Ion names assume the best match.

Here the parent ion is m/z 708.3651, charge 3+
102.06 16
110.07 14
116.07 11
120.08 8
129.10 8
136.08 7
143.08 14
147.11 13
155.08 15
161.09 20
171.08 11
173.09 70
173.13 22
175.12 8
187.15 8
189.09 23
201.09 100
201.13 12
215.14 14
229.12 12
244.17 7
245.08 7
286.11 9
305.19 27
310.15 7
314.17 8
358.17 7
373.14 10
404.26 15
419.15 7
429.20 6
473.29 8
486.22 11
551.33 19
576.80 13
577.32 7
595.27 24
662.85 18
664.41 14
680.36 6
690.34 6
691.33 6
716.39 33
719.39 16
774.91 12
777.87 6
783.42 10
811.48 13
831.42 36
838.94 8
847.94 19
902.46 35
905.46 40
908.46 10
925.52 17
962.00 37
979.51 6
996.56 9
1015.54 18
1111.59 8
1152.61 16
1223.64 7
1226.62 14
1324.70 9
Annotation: b2 201.09, a2 173.09, y16²⁺ 905.46, y17²⁺ 962.00, y7 831.42, y8 902.46, y6 716.39, y15²⁺ 847.94, y9 1015.54, y12²⁺ 662.85, immonium E 102.06, y13²⁺ 719.39, y10 1152.61, immonium H 110.07, int IT 215.14, y10²⁺ 576.80, int LD-CO 201.13, y14-NH3²⁺ 774.91, int LD 229.12, int LDEQ 486.22, int DEQ 373.14, y14²⁺ 783.42, y12 1324.70, y4 473.29, b3 314.17, int IT-CO 187.15, y15-H2O²⁺ 838.94, y1 175.12, int ELD 358.17, int DE 245.08, y11 1223.64, int TAH 310.15, b4 429.20
Possible peptides:
* AELDEQITAHLAN(+0.98)GWAINR	secure, 99%
Mods: deamidation on N13
Calculated mass: 2122.0443 Da
Precursor error: +13.7 ppm
Intensity explained: 63%
Protein match: Transcription antitermination protein NusB (nusB, A0A9Q3SU86)
Residues whose order the peaks leave open: A1-E2, G14-W15, A16-N18

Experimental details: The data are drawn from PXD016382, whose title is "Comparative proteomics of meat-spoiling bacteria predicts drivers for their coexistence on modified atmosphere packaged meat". Proteins were cut into peptides with trypsin. Which instrument and fragmentation? Q Exactive HF-X and HCD.